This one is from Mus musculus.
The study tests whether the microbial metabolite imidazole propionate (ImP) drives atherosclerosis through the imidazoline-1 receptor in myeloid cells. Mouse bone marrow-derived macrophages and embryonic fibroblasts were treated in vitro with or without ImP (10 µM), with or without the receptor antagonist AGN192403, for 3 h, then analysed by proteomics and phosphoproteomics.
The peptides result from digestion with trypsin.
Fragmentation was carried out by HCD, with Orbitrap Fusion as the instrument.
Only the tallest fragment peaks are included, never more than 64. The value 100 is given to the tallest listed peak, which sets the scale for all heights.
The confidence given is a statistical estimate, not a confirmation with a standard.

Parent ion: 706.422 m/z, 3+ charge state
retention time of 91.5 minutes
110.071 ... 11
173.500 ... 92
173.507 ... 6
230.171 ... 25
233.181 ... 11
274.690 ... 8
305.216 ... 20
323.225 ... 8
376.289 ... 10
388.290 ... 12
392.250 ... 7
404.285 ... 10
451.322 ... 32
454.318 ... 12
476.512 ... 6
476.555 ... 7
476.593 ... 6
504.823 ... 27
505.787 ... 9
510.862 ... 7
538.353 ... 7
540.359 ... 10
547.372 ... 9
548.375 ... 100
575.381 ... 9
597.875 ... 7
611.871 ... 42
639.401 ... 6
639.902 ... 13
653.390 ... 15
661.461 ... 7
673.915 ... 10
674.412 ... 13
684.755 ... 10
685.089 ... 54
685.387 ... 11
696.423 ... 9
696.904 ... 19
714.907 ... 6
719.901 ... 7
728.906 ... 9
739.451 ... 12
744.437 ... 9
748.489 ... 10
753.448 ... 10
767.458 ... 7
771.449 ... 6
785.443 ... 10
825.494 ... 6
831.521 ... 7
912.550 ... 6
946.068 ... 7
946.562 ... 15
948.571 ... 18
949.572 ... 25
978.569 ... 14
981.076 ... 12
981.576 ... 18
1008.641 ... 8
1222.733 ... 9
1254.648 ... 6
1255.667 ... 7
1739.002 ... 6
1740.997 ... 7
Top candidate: [+304.2071]-VK[+304.2071]GDVDM[+15.9949]SLPK[+304.2071] (prob. 99%)
PTMs: a TMTpro tag on the N-terminus, a TMTpro tag on K2, oxidation on M7 and a TMTpro tag on K11
Calculated mass: 2116.2384 Da
Bonds covered: 8 of 10
Neutral mass: 2116.244 Da
Order taken from the database: K2-D4
What each peak is: 548.375: y2, 685.089: prec-CH4SO^3, 611.871: b6^2, 451.322: y1, 504.823: b4^2, 305.216: cleaved tag, 946.562: y6-CH4SO, 685.387: b7^2, 376.289: a1, 748.489: y4, 404.285: b1, 785.443: b9^2, 728.906: b8^2, 505.787: y6^2, 1222.733: b6, 274.690: y2^2, 1008.641: b4, 719.901: b8-H2O^2, 661.461: y3